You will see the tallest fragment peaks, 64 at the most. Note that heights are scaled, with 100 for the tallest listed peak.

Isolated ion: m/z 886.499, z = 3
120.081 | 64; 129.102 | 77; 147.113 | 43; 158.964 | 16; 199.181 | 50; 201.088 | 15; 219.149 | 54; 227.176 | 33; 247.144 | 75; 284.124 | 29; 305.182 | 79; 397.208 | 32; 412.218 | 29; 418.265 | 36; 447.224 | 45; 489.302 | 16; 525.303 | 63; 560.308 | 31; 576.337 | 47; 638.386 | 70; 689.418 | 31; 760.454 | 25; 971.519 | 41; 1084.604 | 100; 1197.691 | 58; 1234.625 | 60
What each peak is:
147.11 y1 +K
305.18 y3 +SA
418.27 y4 +I
489.30 y5 +A
576.34 y6 +S
689.42 y7 +L
760.45 y8 +A
1234.63 y13
247.14 b2 +VF
447.22 b4 +AE
560.31 b5 +I
971.52 b9
1084.60 b10 +I
1197.69 b11 +L
129.10 y1-18
219.15 a2
199.18 internal IL-28
201.09 internal AE
227.18 internal IL
284.12 internal PDA
397.21 internal PDAI
412.22 internal KPDA
120.08 immonium F
Putative IDs:
1. VFAEIKPDAILILGDTNSALSAISAK (very strong, 99%)
Calculated monoisotopic mass: 2656.4687 Da; Share of listed intensity explained: 88%; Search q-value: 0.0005; Precursor neutral mass: 2656.475 Da

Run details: The protease here was trypsin. Instrument = Q Exactive.